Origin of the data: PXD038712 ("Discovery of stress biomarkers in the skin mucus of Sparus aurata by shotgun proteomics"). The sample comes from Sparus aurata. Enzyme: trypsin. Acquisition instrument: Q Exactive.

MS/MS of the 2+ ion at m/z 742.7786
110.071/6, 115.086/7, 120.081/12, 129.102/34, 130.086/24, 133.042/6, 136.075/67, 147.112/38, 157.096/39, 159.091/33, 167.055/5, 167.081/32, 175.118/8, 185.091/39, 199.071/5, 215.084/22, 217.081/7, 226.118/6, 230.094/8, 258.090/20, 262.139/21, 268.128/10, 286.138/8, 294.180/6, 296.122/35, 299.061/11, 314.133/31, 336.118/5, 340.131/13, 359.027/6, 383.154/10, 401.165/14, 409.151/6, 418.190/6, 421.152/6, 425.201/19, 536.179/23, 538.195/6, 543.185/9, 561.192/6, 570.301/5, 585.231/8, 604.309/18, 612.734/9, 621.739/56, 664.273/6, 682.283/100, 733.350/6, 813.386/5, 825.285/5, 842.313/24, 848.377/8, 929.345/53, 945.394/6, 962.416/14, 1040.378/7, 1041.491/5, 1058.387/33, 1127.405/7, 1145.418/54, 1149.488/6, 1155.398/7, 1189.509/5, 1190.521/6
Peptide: C[+39.9949]VPSESC[+57.0215]PC[+57.0215]YDK 0.75
Measured neutral mass: 1483.543 Da
Marked peaks: y(1)-18 at 129.102; y(1)-17 at 130.086; immonium C(cam) at 133.042; immonium Y at 136.075; y(1) at 147.112; internal PS-28 at 157.096; internal PS-18 at 167.081; internal PS at 185.091; internal SE-18 at 199.071; a(2) at 215.084; internal SE at 217.081; internal C[+57.0215]P-28 at 230.094; internal C[+57.0215]P at 258.090; y(2) at 262.139; internal PSE-18 at 296.122; internal PSE at 314.133; b(3) at 340.131; internal PSES at 401.165; b(4)-18 at 409.151; internal PC[+57.0215]Y at 421.152; y(3) at 425.201; internal PC[+57.0215]YD at 536.179; b(5)-18 at 538.195; internal PSESC[+57.0215] at 561.192; y(4) at 585.231; y(10)-18^2+ at 612.734; y(10)^2+ at 621.739; y(5)-18 at 664.273; y(5) at 682.283; y(6)-17 at 825.285; y(6) at 842.313; y(7) at 929.345; y(8)-18 at 1040.378; y(8) at 1058.387; y(9)-18 at 1127.405; y(9) at 1145.418